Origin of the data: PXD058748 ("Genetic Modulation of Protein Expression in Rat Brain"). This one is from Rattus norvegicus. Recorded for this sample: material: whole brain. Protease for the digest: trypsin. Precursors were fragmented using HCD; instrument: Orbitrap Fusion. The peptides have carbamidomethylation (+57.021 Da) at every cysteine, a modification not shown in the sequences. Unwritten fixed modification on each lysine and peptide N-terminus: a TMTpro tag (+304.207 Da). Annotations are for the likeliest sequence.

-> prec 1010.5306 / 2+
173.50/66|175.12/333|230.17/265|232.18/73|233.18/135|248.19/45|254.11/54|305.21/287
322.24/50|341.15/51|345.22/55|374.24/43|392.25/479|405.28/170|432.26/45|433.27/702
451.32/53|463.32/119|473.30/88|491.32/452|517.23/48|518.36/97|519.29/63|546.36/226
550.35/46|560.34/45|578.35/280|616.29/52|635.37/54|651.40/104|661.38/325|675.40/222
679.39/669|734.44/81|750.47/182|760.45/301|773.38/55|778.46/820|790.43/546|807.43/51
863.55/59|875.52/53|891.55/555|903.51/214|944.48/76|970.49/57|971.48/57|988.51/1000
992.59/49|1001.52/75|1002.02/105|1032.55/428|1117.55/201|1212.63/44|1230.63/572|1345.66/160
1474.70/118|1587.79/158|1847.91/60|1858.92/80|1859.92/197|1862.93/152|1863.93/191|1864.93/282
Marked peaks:
175.12: y1
305.21: intact tag
345.22: y3
405.28: a1
432.26: y4
433.27: b1
517.23: int PSSSSA
518.36: a2
519.29: y5
546.36: b2
675.40: b3
773.38: y8-17
790.43: b4
875.52: a5
903.51: b5
970.49: y10-18
971.48: y10-17
988.51: y10
1001.52: prec-18^2
1002.02: prec-17^2
1032.55: b6
1117.55: y11
1345.66: y13
1474.70: y14
1587.79: y15
Match: QLEDIEPTPSSSSAVR
Estimated probability: 99%
Close rivals: none
PTMs: only the fixed ones
Theoretical neutral mass: 2019.0445 Da
Precursor mass error: +1.1 ppm
Explained intensity: 43%
Bonds covered: 10 of 15
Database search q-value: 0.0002
Organism: Rattus norvegicus
Neutral mass: 2019.047 Da
Residues the ladder does not order: P7-S11, A14-V15